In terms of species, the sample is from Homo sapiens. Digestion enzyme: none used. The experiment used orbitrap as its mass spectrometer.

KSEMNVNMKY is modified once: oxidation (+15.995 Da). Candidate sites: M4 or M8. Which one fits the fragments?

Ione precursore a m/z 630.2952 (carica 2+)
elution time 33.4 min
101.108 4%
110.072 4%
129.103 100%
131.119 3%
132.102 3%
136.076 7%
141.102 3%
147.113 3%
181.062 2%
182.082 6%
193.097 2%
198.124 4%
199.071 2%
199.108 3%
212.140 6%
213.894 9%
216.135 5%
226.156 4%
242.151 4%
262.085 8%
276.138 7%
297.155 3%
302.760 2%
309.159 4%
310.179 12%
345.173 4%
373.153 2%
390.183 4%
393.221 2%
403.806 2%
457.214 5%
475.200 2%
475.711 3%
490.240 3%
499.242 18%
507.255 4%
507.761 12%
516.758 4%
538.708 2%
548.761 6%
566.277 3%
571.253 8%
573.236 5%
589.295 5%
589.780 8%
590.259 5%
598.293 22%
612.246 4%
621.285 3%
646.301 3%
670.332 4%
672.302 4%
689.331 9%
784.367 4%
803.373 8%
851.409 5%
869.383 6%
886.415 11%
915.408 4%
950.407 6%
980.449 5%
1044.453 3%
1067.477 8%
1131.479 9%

ion(s): y4 at 571.253, b6 at 689.331 and b7 at 803.373 | fits: M8 | does not fit: M4. The modification is located at M8, i.e. KSEMNVNM[Oxidation]KY.

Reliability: almost certain
Fragment matches:
101.108,a1
136.076,Y immonium
182.082,y1
198.124,b2-H2O
199.108,b2-NH3
216.135,b2
310.179,y2
345.173,b3
390.183,internal NM[Oxidation]K
457.214,y3
475.200,internal NVNM[Oxidation]
475.711,b8 2+
507.255,y4-CH4SO
571.253,y4
573.236,b5-NH3
590.259,b5
598.293,parent-CH4SO 2+
621.285,parent-H2O 2+
670.332,y5
672.302,b6-NH3
689.331,b6
784.367,y6
803.373,b7
851.409,y7-CH4SO
886.415,b8-CH4SO
915.408,y7
950.407,b8
980.449,y8-CH4SO
1044.453,y8
1067.477,y9-CH4SO
1131.479,y9